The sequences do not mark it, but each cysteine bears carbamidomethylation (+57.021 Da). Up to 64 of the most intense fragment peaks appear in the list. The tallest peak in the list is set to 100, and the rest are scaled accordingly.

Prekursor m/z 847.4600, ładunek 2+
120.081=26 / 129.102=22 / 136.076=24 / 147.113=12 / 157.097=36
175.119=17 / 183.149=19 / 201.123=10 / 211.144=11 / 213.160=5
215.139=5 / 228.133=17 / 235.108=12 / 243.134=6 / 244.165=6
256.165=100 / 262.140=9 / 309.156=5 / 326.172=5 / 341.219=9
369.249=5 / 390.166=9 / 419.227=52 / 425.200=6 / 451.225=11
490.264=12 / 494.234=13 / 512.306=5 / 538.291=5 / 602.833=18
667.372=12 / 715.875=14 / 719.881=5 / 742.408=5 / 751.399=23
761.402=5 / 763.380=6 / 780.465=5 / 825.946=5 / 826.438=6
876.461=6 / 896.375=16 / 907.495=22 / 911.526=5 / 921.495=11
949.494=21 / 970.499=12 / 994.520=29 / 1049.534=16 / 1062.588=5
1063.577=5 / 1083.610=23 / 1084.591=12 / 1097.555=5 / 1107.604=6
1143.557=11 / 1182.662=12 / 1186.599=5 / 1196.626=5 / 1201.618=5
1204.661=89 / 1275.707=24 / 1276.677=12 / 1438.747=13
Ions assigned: a1+ at 129.102; imm Y at 136.076; y1+ at 147.113; b1+ at 157.097; internal PL-CO at 183.149; internal LS at 201.123; internal PL at 211.144; internal VL at 213.160; internal YA at 235.108; b2+ at 256.165; y2+ at 262.140; b3+ at 419.227; y3+ at 425.200; b4+ at 490.264; y4+ at 538.291; y12++ at 602.833; y14++ at 719.881; y7+ at 751.399; b8-H2O+ at 826.438; y9+ at 907.495; y10+ at 994.520; y11+ at 1107.604; y12+ at 1204.661; y14+ at 1438.747
Sequence: [+43.0058]-LVYAPLSGVGGVLYDK
Estimated confidence: 99%
Molecular formula: C79H124N18O23
Precursor error: -1.9 ppm
Residues the ladder does not order: G8-V9, G10-V12

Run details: Organism: Homo sapiens. Sample details: run type: fraction series; strain: HEK293; material: cells; fraction: 03. Cleavage enzyme: trypsin. Fragmentation was carried out by HCD.